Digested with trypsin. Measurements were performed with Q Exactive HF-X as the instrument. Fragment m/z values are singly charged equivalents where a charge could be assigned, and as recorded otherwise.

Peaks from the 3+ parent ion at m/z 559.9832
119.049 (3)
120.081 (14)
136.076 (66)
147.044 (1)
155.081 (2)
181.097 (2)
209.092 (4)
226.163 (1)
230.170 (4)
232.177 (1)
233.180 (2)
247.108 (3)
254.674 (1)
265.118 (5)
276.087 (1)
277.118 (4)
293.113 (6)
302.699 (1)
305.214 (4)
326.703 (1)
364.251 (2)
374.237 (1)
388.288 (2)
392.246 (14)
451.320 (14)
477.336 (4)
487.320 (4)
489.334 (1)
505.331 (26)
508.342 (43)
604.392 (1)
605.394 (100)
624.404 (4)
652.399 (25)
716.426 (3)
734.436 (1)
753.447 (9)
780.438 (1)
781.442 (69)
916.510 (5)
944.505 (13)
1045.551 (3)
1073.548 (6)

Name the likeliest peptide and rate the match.
(+304.21)-SIFEYEPGK(+304.21)
Confidence in the match: firm

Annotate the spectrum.
451.320 is y_1 | 226.163 is y_1(2+) | 508.342 is y_2 | 254.674 is y_2(2+) | 605.394 is y_3 | 734.436 is y_4 | 392.246 is b_1 | 505.331 is b_2 | 652.399 is b_3 | 781.442 is b_4 | 944.505 is b_5 | 1073.548 is b_6 | 716.426 is y_4-H2O | 487.320 is b_2-H2O | 364.251 is a_1 | 477.336 is a_2 | 624.404 is a_3 | 753.447 is a_4 | 916.510 is a_5 | 1045.551 is a_6 | 155.081 is int. PG | 265.118 is int. EY-CO | 277.118 is int. FE | 293.113 is int. EY | 120.081 is immonium F | 136.076 is immonium Y | 305.214 is whole tag

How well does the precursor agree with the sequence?
With a calculated m/z of 559.9830, the error comes to +0.4 ppm.

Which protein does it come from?
Sorbin and SH3 domain-containing protein 2 isoform X1 (SORBS2, A0A9F5MUI1), residues 525 to 533.